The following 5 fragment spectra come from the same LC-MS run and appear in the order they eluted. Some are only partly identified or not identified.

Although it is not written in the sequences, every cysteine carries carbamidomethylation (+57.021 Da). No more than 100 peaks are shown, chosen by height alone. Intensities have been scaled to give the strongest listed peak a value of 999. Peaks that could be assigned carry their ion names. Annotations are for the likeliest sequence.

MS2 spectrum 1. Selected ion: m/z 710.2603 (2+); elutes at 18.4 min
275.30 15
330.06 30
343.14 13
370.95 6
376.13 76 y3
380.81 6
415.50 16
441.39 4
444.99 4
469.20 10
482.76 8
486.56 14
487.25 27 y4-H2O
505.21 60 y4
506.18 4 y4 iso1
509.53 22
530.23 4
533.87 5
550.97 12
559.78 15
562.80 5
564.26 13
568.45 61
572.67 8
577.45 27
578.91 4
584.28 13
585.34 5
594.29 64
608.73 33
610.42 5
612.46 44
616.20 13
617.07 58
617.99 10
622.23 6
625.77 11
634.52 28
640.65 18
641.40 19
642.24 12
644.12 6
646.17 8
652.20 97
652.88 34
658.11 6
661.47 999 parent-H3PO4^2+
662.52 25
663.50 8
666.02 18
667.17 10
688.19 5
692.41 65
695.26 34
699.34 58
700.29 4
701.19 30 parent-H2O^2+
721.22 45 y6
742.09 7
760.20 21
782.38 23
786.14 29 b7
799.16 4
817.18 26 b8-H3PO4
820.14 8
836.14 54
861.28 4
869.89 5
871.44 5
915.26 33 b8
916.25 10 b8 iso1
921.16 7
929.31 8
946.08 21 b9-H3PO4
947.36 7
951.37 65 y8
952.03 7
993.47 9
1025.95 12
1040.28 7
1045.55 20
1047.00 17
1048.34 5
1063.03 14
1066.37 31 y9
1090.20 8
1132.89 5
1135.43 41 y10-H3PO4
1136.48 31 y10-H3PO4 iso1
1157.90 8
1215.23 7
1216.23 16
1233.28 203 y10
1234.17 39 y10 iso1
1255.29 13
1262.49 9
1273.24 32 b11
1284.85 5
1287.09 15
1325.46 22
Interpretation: SVS(+79.97)DDDSEETQK, very high, 98%
Bonds covered: 8 of 11
Protein match: Synaptonemal complex protein 2 (Sycp2, Q9CUU3)
Location: 644-655

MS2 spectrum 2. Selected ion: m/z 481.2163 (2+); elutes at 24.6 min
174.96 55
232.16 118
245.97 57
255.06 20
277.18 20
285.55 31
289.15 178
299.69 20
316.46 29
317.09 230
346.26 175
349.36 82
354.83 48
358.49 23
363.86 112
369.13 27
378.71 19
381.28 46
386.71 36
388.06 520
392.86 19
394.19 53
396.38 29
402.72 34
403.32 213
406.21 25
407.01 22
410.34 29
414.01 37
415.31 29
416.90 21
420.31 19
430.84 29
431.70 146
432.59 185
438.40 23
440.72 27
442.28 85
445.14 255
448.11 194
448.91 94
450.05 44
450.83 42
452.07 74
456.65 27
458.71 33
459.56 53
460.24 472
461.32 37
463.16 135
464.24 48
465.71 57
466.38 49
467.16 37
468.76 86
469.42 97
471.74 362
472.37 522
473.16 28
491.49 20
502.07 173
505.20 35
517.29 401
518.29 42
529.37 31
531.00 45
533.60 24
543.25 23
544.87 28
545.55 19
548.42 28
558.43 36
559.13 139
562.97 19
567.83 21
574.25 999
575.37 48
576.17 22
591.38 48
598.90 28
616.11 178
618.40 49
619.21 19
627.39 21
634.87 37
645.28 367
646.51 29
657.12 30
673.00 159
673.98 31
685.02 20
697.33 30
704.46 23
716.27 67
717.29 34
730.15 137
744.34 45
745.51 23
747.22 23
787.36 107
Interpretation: no reliable match

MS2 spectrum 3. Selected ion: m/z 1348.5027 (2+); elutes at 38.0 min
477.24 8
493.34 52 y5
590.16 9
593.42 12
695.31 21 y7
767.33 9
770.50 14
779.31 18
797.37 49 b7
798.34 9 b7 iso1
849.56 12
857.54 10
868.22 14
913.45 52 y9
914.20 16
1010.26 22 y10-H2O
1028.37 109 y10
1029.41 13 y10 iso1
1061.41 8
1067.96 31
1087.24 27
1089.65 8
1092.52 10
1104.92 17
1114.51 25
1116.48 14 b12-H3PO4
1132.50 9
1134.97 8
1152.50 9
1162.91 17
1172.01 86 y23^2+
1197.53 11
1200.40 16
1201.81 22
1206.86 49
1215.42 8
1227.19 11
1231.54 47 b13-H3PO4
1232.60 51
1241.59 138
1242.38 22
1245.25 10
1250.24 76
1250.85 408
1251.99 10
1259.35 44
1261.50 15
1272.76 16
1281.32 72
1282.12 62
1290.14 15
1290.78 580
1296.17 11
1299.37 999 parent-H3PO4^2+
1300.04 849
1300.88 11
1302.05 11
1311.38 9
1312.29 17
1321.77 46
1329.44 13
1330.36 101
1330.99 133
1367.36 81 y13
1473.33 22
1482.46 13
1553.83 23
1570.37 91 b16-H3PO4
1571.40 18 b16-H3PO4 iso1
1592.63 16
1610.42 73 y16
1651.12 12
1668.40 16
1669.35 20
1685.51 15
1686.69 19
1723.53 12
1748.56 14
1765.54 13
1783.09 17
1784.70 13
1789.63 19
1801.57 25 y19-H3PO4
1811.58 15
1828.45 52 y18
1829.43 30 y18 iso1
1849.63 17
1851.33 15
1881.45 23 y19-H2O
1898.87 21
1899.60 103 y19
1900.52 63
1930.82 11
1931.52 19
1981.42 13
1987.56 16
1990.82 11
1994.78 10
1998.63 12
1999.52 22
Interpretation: SVS(+79.97)KESVASMGADS(+79.97)GDDFASDGSSSR, low, 50% or S(+79.97)VSKESVASMGADS(+79.97)GDDFASDGSSSR, low, 45% or SVSKES(+79.97)VASMGADS(+79.97)GDDFASDGSSSR, very low, 5%
Localization is not certain.
Protein match: Golgin subfamily A member 1 (Golga1, Q9CW79)
Location: 28-53

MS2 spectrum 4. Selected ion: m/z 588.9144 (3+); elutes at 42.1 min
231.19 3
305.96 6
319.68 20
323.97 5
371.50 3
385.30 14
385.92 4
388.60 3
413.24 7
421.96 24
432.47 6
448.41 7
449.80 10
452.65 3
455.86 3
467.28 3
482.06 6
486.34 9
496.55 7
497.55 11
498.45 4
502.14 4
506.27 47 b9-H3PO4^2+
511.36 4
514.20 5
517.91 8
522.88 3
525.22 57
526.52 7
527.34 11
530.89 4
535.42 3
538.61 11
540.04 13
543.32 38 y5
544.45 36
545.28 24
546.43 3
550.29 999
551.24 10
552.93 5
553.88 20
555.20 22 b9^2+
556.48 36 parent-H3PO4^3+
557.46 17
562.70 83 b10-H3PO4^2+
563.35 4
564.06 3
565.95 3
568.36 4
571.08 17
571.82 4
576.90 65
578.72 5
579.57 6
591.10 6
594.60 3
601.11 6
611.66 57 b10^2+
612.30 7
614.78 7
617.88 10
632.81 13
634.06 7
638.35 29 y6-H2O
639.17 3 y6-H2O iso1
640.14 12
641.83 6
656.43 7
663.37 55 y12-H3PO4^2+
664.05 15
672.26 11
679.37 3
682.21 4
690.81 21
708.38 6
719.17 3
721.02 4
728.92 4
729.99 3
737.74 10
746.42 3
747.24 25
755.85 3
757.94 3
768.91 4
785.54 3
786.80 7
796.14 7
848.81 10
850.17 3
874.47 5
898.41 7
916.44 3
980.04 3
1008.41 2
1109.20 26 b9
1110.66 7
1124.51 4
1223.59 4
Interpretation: SSS(+79.97)PDS(+79.97)KMELGTPLR, low, 50% or S(+79.97)SSPDS(+79.97)KMELGTPLR, very low, 15% or SS(+79.97)SPDS(+79.97)KMELGTPLR, very low, 10% or S(+79.97)SS(+79.97)PDSKMELGTPLR, very low, 10%
Localization is not certain.
Protein match: Serine/arginine repetitive matrix protein 2 (Srrm2, Q8BTI8)
Location: 944-958

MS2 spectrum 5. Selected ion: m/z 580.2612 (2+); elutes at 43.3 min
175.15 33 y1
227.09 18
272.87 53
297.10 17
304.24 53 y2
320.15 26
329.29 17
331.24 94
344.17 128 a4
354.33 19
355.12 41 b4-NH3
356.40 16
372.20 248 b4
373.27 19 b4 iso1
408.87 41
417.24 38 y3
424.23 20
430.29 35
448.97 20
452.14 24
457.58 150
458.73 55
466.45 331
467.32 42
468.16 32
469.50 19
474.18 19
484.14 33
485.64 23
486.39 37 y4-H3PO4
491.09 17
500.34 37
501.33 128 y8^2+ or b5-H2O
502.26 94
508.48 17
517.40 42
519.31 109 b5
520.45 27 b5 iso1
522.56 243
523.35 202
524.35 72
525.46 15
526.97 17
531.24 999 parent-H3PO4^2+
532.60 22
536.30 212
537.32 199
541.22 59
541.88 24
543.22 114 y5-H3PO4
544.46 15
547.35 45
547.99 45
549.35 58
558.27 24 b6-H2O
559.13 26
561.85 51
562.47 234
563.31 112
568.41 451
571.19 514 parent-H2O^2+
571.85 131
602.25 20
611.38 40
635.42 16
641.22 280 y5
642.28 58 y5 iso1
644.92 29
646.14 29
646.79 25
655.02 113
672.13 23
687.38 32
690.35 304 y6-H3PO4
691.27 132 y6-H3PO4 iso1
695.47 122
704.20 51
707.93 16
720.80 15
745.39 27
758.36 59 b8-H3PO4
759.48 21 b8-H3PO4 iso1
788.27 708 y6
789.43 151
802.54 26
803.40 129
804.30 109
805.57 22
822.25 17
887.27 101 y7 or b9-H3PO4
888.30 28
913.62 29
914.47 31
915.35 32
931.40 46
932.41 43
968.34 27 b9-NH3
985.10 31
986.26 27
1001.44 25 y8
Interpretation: GTNVFGS(+79.97)LER, very high, 98%
Bonds covered: 6 of 9
Protein match: Maternal embryonic leucine zipper kinase (Melk, Q61846)
Location: 515-524

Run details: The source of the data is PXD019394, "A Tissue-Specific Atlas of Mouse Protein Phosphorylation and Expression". organism=Mus musculus. Proteolysis was carried out with trypsin. Instrument: LTQ Orbitrap, CID. The fragment scans are low resolution (about ±0.5 m/z).